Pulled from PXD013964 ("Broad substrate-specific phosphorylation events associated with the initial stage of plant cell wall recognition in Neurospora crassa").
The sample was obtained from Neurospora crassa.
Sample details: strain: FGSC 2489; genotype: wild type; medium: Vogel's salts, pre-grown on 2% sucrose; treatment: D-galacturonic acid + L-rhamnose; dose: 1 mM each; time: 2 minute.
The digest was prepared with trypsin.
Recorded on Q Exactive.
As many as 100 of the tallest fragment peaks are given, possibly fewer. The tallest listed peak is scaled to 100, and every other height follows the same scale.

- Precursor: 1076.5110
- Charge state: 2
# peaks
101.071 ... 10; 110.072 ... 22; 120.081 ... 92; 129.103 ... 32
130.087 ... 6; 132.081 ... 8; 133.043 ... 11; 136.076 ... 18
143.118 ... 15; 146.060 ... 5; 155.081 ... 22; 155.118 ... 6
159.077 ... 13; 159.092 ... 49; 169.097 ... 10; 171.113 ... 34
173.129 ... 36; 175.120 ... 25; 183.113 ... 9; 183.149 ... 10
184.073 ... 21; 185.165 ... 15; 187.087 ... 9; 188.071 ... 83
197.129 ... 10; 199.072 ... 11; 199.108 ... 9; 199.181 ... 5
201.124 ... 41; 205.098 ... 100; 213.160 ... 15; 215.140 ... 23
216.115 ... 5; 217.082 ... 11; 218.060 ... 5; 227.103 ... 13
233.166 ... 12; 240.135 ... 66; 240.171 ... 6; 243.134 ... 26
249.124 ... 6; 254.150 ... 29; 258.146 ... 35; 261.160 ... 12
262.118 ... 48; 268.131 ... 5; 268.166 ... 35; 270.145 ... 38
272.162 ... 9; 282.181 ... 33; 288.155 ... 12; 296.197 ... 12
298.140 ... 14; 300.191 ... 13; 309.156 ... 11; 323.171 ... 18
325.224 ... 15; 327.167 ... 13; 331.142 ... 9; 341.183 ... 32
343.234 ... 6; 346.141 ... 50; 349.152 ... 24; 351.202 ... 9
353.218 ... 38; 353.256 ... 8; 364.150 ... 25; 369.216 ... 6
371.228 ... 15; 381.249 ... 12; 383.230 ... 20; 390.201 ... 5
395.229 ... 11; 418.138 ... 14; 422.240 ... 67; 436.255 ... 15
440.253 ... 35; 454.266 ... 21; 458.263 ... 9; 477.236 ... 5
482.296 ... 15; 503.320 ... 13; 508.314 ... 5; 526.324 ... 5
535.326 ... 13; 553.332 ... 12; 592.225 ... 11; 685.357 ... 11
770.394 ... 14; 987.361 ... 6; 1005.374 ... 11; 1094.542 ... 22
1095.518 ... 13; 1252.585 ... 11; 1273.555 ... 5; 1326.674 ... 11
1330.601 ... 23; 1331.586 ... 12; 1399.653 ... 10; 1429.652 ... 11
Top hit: DTFLEFFSAPEYSDLKDK (90%)
PTMs: none; Chemical formula: C100H142N20O33; Theoretical neutral mass: 2151.0048 Da; Error: +1.2 ppm; Matched intensity: 16%; From protein: Leucine aminopeptidase 2 (ara-1, Q7S785); Protein's organism: Neurospora crassa; Observed mass: 2151.007 Da; Residues whose order the peaks leave open: D1-T2, E5-F6, S8-A9, P10-D14, L15-K18
Matched peaks: y4 = 503.32; y9 = 1094.54; y11 = 1252.59; y12 = 1399.65; b2 = 217.08; b3 = 364.15; b4 = 477.24; y1-H2O = 129.10; y1-NH3 = 130.09; b2-H2O = 199.07; b3-H2O = 346.14; b12-H2O = 1429.65; imm(F) = 120.08; imm(Y) = 136.08